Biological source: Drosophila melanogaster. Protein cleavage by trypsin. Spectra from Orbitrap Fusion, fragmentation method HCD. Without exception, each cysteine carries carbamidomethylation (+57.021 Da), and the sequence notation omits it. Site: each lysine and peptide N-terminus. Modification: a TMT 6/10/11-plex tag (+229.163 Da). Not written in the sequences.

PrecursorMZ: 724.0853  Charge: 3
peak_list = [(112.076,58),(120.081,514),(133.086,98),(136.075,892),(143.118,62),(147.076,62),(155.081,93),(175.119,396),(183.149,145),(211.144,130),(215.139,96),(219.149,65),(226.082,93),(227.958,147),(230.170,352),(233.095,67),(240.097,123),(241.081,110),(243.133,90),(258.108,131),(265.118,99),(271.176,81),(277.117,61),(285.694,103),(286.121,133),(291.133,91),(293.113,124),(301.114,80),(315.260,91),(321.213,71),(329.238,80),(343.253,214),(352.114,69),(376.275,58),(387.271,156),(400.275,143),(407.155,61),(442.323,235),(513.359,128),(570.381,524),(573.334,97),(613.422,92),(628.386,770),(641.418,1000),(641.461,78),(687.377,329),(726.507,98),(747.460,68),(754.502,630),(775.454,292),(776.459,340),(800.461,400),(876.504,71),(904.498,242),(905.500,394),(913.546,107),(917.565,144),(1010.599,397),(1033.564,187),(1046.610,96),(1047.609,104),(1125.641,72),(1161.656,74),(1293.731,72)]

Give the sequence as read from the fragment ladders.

Converting the precursor at m/z 724.0853 (3+) to neutral mass gives 2169.234 Da.

y series, read from the C-terminus, beginning at water plus a proton (19.018):
y1 175.119: +156.101 = R
y3 387.271: +212.152 = possibly L/I + V (order not shown)
y ion 573.334: +186.063 = possibly W, or A + D, or E + G (order not shown)
y ion 687.377: +114.043 = N
y ion 800.461: +113.084 = L/I
y ion 913.546: +113.085 = L/I
y ion 1010.599: +97.053 = P
The last y ion falls 1159.64 short of MH+, which corresponds to a gap, not read here

b series, N-terminal residue first, counted from a proton (1.007):
b1 343.253: +342.246 = L/I with the terminal +229.16
b2 442.323: +99.070 = V
b3 570.381: +128.058 = Q
b4 641.418: +71.037 = A
b5 754.502: +113.084 = L/I
b6 917.565: +163.063 = Y
b7 1046.610: +129.045 = E

From b 1046.610, y 1010.599 and the neutral mass: 114.04 = N

The steps fix LVQALYENPLLN{186.063}{212.152}R, where a mass stands for residues that they leave open. Each L may be isoleucine.

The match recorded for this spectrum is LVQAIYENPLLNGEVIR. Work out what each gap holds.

186.063 Da is GE, whose residues add up to 186.064.
212.152 Da is VI, whose residues add up to 212.152.
The whole peptide comes to 2169.236 Da, against 2169.234 measured.

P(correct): 99%
Fragment annotation: 136.075: Imm-Y | 175.119: y1 | 183.149: int(PL-CO) | 211.144: int(PL) | 230.170: whole tag | 265.118: int(YE-CO) | 271.176: y2-NH3 | 293.113: int(YE) | 301.114: int(NGE) | 315.260: a1 | 343.253: b1 | 387.271: y3 | 407.155: int(YEN) | 442.323: b2 | 570.381: b3 | 573.334: y5 | 613.422: a4 | 641.418: b4 | 687.377: y6 | 726.507: a5 | 754.502: b5 | 800.461: y7 | 905.500: y16-H2O++ | 913.546: y8 | 917.565: b6 | 1010.599: y9 | 1046.610: b7 | 1047.609: b7 M+1